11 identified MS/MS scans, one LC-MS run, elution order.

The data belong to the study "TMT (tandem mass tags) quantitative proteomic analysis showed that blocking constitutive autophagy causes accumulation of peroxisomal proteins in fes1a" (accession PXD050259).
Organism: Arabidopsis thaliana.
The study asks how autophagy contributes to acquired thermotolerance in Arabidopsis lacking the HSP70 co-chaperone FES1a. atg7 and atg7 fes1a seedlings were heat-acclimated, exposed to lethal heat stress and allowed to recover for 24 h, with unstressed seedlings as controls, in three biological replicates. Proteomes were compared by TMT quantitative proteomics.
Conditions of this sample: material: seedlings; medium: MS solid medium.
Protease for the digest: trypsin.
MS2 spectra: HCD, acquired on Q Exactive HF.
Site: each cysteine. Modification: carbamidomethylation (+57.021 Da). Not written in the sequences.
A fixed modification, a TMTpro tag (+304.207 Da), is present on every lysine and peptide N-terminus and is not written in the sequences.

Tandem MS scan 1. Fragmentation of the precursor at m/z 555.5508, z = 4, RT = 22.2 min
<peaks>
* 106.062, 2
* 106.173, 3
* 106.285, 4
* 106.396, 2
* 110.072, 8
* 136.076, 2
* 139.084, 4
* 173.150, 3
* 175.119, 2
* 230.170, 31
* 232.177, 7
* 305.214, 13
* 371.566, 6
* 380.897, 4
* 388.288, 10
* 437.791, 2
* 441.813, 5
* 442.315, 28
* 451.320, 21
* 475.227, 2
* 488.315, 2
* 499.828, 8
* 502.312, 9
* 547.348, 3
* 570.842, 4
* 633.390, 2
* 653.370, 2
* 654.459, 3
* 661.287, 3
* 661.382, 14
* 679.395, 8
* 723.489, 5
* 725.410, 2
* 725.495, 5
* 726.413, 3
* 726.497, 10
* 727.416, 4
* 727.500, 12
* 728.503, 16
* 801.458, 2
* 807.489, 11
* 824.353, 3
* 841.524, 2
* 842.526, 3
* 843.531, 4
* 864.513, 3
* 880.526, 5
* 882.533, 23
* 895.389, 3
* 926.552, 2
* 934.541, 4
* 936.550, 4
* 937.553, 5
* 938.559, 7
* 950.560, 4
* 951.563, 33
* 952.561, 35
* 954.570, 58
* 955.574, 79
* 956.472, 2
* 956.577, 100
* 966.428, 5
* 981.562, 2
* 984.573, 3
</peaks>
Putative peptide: HKEHIAAYGEGNER [fairly confident, 90%]
Assignments: 305.214 is intact tag | 502.312 is b3++ | 110.072 is Imm-H | 966.428 is y9 | 380.897 is b4+++ | 570.842 is b4++ | 661.287 is y6 | 824.353 is y7 | 895.389 is y8 | 175.119 is y1 | 437.791 is b2++ | 475.227 is y4 | 136.076 is Imm-Y

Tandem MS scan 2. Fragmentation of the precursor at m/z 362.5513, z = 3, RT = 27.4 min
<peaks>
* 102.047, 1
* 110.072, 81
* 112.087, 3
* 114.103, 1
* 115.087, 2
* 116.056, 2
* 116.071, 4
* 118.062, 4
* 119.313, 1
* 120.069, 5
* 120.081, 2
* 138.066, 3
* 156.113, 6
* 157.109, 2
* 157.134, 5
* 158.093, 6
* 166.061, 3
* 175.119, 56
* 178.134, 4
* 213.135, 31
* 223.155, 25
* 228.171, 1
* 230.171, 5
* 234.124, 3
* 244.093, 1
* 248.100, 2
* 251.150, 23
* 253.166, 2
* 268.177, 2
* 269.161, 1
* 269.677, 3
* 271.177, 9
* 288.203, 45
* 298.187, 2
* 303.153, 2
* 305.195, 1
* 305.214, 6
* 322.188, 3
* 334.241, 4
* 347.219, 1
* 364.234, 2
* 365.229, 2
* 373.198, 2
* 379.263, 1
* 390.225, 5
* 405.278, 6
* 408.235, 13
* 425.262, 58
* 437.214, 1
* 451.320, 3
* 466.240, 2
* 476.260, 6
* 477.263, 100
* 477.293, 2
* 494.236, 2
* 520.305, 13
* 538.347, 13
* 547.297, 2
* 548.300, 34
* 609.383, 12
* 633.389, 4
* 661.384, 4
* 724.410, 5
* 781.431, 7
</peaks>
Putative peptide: GDALHIR [confident, 99%]
Assignments: 477.263 is b2 | 110.072 is Imm-H | 425.262 is y3 | 175.119 is y1 | 288.203 is y2 | 548.300 is b3 | 213.135 is y3++ | 223.155 is internal-LH-CO | 251.150 is internal-LH | 520.305 is a3 | 408.235 is y3-NH3 | 538.347 is y4 | 609.383 is y5 | 271.177 is y2-NH3 | 158.093 is y1-NH3 | 305.214 is intact tag | 724.410 is y6 | 661.384 is b4 | 334.241 is a1 | 633.389 is a4 | 322.188 is internal-ALH | 269.677 is y4++ | 112.087 is Imm-R-NH3 | 364.234 is internal-LHI | 157.109 is y1-H2O | 305.195 is y5++ | 437.214 is internal-DALH

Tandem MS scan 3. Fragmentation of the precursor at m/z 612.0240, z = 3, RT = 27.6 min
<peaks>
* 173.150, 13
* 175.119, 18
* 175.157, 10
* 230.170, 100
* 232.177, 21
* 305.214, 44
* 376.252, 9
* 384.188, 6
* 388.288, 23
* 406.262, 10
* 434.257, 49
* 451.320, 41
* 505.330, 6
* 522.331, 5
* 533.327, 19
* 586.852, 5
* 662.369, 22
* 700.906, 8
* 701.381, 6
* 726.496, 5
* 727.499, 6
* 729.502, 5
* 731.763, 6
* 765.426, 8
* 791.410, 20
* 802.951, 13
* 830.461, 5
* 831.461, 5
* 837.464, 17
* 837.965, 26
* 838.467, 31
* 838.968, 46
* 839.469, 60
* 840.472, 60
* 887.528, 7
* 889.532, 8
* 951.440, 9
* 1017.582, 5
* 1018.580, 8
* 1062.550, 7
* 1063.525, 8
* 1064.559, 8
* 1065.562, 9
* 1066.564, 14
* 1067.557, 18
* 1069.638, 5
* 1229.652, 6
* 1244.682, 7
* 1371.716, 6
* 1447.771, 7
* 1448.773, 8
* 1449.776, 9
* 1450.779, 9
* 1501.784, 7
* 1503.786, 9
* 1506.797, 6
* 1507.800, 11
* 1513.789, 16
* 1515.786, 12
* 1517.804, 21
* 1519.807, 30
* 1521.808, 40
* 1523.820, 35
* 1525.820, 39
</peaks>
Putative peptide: EVEECKK [confident, 99%]
Assignments: 434.257 is b1 | 305.214 is intact tag | 451.320 is y1 | 662.369 is b3 | 791.410 is b4 | 533.327 is b2 | 406.262 is a1 | 951.440 is b5 | 700.906 is y6++ | 505.330 is a2 | 522.331 is y3++ | 586.852 is y4++

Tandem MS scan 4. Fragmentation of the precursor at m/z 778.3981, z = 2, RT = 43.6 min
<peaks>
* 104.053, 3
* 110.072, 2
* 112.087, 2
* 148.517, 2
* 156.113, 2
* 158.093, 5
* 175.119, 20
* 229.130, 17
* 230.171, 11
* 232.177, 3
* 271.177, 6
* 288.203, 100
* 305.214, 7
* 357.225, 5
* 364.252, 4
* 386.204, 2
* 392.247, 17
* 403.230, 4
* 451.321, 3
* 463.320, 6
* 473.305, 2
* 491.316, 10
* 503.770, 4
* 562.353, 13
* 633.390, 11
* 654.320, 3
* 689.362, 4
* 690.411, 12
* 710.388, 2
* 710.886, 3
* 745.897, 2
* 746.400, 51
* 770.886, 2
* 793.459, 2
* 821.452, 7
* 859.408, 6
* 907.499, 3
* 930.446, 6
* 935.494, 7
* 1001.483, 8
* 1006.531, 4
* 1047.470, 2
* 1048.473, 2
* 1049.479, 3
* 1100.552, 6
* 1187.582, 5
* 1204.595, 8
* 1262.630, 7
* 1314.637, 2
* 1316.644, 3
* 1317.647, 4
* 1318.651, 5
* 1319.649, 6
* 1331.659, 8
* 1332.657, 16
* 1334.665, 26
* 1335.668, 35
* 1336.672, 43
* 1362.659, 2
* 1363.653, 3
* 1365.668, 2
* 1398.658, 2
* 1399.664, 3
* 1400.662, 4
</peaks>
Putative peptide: SVAAGMNAM(+15.99)DLR [confident, 99%]
Assignments: 288.203 is y2 | 746.400 is precursor-CH4SO++ | 175.119 is y1 | 392.247 is b1 | 562.353 is b3 | 690.411 is b5 | 633.390 is b4 | 491.316 is b2 | 1001.483 is y10-CH4SO | 1204.595 is b10-CH4SO | 305.214 is intact tag | 935.494 is b7 | 821.452 is b6 | 463.320 is a2 | 859.408 is y8-CH4SO | 271.177 is y2-NH3 | 930.446 is y9-CH4SO | 1100.552 is y11-CH4SO | 158.093 is y1-NH3 | 403.230 is y3 | 1006.531 is b8 | 364.252 is a1 | 907.499 is a7 | 1049.479 is y10-H2O iso2 | 104.053 is Imm-M | 473.305 is b2-H2O | 1048.473 is y10-H2O iso1 | 793.459 is a6 | 386.204 is y3-NH3 | 112.087 is Imm-R-NH3 | 1047.470 is y10-H2O

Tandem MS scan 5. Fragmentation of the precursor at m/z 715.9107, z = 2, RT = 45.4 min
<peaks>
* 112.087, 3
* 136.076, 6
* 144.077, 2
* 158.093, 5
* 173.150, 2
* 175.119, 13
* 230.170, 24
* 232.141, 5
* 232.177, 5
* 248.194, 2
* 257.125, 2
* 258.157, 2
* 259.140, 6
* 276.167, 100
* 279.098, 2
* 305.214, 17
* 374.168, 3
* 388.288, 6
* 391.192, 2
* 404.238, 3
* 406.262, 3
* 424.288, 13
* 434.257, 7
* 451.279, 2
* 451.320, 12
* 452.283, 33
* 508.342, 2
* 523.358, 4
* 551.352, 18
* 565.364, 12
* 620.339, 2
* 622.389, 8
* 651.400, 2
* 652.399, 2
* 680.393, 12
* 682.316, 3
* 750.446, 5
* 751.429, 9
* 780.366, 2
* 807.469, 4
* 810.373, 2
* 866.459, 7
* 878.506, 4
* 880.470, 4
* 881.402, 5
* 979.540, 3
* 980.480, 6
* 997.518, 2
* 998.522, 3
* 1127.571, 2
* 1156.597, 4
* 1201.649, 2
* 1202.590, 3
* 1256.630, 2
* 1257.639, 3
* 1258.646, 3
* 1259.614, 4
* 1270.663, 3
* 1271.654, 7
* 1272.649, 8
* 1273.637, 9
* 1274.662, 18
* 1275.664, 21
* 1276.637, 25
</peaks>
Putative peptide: FVEADNK [confident, 99%]
Assignments: 452.283 is b1 | 551.352 is b2 | 305.214 is intact tag | 424.288 is a1 | 680.393 is b3 | 451.320 is y1 | 565.364 is y2 | 751.429 is b4 | 866.459 is b5 | 880.470 is y5 | 523.358 is a2 | 979.540 is y6 | 652.399 is a3
Probably co-isolated: FVAQGAYDTR/2 at m/z 716.38, with 175.119 is y1 | 276.167 is y2 | 391.192 is y3 | 622.389 is b3 | 682.316 is y6 | 750.446 is b4 | 807.469 is b5 | 810.373 is y7 | 878.506 is b6 | 980.480 is y9 | 1156.597 is b8 | 1257.639 is b9

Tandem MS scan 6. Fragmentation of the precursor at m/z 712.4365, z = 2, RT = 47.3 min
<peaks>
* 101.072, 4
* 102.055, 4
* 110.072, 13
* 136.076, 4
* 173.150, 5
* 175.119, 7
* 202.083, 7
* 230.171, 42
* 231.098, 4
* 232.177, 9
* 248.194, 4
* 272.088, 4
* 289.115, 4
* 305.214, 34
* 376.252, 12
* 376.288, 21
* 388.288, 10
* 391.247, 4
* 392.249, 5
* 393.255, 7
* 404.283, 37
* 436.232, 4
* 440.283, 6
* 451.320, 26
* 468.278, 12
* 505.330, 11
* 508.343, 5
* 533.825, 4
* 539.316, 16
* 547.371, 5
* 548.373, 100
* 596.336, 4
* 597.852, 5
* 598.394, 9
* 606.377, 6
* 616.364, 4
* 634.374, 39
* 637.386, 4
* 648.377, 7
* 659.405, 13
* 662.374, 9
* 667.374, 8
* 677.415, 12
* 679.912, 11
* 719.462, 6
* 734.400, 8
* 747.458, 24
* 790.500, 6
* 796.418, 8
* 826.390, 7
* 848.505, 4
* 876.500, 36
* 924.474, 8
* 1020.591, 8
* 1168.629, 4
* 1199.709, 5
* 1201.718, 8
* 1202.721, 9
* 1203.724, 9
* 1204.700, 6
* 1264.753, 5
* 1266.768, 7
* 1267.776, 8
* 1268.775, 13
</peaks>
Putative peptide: VTEIEPK [confident, 98%]
Assignments: 548.373 is y2 | 634.374 is b3 | 404.283 is b1 | 876.500 is b5 | 305.214 is intact tag | 451.320 is y1 | 747.458 is b4 | 376.288 is a1 | 659.405 is y3-H2O | 677.415 is y3 | 505.330 is b2 | 1020.591 is y6 | 790.500 is y4 | 719.462 is a4 | 606.377 is a3 | 848.505 is a5 | 231.098 is internal-TE | 102.055 is Imm-E | 616.364 is b3-H2O

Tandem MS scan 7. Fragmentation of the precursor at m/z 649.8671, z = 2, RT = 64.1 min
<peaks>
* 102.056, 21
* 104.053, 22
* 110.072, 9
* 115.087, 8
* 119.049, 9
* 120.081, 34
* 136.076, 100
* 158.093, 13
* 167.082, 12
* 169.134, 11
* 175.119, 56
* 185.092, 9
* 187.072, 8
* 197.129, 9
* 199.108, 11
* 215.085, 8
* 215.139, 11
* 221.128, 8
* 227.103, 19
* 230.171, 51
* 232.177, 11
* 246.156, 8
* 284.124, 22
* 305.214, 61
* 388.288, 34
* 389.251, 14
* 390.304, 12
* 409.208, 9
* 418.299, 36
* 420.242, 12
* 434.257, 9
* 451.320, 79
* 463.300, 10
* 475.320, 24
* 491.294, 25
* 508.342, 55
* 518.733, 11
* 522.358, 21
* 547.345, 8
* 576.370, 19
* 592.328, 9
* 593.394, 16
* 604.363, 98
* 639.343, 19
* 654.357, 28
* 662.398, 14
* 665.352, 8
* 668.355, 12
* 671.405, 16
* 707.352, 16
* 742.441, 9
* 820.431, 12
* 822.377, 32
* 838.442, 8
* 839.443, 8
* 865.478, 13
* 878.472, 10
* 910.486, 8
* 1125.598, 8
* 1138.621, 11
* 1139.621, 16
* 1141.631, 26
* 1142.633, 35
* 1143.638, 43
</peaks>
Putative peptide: EFSIETLR [fairly confident, 85%]; else EFSIETIR [doubtful, 5%]
Assignments (first sequence): 305.214 is intact tag | 175.119 is y1 | 120.081 is Imm-F | 102.056 is Imm-E | 389.251 is y3 | 158.093 is y1-NH3 | 865.478 is y7 | 668.355 is b3 | 434.257 is b1 | 910.486 is b5

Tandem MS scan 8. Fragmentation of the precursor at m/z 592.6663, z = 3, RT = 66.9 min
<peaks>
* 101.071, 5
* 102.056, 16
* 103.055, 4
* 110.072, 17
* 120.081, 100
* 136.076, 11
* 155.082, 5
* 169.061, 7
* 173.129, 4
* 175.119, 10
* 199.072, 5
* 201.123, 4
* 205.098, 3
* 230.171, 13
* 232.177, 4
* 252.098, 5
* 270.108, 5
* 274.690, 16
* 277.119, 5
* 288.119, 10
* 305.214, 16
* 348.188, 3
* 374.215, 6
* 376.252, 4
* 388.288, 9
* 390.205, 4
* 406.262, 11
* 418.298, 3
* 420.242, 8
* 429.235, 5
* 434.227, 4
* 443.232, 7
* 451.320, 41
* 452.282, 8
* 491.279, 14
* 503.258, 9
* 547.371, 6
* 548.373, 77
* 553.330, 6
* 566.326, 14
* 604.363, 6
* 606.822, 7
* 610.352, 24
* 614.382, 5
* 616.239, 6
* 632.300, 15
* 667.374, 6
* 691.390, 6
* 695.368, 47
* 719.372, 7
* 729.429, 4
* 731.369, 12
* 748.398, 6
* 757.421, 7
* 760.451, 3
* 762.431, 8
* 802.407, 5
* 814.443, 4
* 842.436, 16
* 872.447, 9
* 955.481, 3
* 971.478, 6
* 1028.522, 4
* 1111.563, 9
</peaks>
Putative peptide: FNEFEGTVPK [confident, 99%]
Assignments: 120.081 is Imm-F | 548.373 is y2 | 695.368 is b3 | 451.320 is y1 | 274.690 is y2++ | 102.056 is Imm-E | 842.436 is b4 | 305.214 is intact tag | 566.326 is b2 | 288.119 is internal-EGT | 452.282 is b1 | 667.374 is a3 | 971.478 is b5 | 277.119 is internal-EF | 270.108 is internal-EGT-H2O | 201.123 is internal-TV | 173.129 is internal-TV-CO | 814.443 is a4

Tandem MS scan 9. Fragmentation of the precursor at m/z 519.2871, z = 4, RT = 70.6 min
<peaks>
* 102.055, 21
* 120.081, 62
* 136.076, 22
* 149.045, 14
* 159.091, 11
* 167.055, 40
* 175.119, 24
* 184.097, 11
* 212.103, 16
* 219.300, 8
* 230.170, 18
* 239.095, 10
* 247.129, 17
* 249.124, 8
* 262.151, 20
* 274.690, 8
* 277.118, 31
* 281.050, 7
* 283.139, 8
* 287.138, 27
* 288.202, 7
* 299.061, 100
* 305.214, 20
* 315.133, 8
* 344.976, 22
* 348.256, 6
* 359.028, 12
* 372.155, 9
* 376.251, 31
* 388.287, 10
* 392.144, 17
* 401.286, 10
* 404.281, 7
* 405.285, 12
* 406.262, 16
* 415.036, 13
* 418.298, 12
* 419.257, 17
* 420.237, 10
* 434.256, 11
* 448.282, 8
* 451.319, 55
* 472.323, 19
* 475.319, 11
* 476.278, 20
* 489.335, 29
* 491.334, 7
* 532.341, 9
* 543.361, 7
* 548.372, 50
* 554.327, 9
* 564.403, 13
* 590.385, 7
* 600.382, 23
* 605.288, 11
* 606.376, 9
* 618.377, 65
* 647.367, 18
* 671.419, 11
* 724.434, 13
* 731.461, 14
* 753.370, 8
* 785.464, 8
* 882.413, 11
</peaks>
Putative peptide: AIELPNAM(+15.99)ENAGAALIR [confident, 99%]
Assignments: 618.377 is b3 | 376.251 is b1 | 489.335 is b2 | 175.119 is y1 | 600.382 is y6 | 102.055 is Imm-E | 305.214 is intact tag | 472.323 is y4 | 731.461 is b4 | 671.419 is y7 | 401.286 is y3 | 283.139 is internal-PNA | 785.464 is y8 | 543.361 is y5 | 590.385 is a3 | 288.202 is y2 | 348.256 is a1

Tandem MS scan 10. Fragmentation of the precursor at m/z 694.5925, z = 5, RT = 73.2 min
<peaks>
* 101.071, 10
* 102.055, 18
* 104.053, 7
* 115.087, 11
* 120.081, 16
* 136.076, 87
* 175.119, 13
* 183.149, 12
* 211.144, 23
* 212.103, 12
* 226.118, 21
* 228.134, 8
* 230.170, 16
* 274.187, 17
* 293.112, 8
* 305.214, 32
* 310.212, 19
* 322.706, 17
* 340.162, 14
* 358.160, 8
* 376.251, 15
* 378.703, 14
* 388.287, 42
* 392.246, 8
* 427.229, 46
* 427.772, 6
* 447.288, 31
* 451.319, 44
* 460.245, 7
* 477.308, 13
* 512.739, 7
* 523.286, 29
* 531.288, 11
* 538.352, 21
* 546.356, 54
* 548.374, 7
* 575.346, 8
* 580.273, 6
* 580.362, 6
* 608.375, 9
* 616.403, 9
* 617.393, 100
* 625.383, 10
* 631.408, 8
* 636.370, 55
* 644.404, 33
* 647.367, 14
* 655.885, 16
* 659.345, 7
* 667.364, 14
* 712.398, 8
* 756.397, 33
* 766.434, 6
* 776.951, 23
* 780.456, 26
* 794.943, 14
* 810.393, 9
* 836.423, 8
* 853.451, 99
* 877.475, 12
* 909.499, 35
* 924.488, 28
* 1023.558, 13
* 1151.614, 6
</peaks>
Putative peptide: AAVAYEPNKPLVIEDVQVAPPQAGEVR [confident, 99%]
Assignments: 617.393 is b4 | 853.451 is y8 | 136.076 is Imm-Y | 546.356 is b3 | 427.229 is y8++ | 909.499 is b6 | 756.397 is y7 | 644.404 is internal-PNK | 305.214 is intact tag | 447.288 is b2 | 924.488 is y9 | 780.456 is b5 | 211.144 is internal-PL | 776.951 is b9++ | 226.118 is internal-PQ | 310.212 is internal-PLV | 102.055 is Imm-E | 274.187 is y2 | 376.251 is b1 | 667.364 is internal-PLVIED | 378.703 is y7++ | 175.119 is y1 | 1023.558 is y10 | 212.103 is internal-PN | 183.149 is internal-PL-CO | 531.288 is y5 | 101.071 is Imm-Q | 293.112 is internal-YE | 358.160 is internal-IED | 836.423 is y8-NH3 | 228.134 is internal-VQ | 659.345 is y6 | 580.273 is internal-PPQAGE | 1151.614 is y11

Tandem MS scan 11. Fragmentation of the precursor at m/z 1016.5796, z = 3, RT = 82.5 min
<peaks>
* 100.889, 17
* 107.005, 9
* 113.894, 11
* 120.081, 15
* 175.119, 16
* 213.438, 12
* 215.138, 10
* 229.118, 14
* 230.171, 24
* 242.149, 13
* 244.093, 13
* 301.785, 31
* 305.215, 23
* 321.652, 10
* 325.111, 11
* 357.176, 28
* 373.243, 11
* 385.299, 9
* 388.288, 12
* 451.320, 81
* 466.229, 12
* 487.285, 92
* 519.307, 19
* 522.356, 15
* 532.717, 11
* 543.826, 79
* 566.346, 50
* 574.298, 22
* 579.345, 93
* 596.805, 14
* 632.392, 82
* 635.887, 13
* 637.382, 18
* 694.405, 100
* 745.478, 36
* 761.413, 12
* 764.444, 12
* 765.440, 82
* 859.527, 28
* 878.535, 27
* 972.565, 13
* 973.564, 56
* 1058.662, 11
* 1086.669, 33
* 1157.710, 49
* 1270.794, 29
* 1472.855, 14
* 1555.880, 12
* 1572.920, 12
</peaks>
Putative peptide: DVILNNLALSDVELQDLIAGADK [confident, 99%]
Assignments: 694.405 is y4 | 632.392 is b3 | 765.440 is y5 | 451.320 is y1 | 973.564 is b6 | 566.346 is y2 | 745.478 is b4 | 1086.669 is b7 | 1270.794 is b9 | 859.527 is b5 | 357.176 is internal-LQD | 878.535 is y6 | 305.215 is intact tag | 519.307 is b2 | 637.382 is y3 | 1472.855 is b11 | 229.118 is internal-VE | 244.093 is internal-QD | 242.149 is internal-LQ